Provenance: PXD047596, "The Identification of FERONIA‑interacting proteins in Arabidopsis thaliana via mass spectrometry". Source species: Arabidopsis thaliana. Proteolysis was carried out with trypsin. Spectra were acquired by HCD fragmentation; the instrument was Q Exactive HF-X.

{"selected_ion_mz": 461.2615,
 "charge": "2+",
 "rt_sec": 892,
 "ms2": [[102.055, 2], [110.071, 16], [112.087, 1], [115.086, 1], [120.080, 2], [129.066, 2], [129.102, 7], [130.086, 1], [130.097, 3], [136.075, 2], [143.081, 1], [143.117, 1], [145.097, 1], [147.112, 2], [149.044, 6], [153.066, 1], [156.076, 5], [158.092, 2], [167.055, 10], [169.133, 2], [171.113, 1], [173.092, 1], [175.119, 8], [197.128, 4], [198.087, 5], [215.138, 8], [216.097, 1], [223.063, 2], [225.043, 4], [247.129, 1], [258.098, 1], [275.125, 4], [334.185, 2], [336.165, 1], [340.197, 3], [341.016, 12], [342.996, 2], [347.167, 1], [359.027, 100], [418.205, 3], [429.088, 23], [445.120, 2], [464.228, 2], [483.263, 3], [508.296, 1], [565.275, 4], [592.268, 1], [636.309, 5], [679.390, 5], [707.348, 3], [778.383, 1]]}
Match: EIPVHAQK - probable
Modifications: none; Theoretical neutral mass: 920.5080 Da; Precursor error: +0.5 ppm; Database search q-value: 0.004; Observed mass: 920.508 Da; Stretches of unproven order: E1-I2, P3-V4, H5-Q7
Fragment ions:
H immonium	110.07
a2	215.14
y1-18	129.10
y6	679.39
y6^2	340.20
y4	483.26
a1	102.06
y1	147.11
y1-17	130.09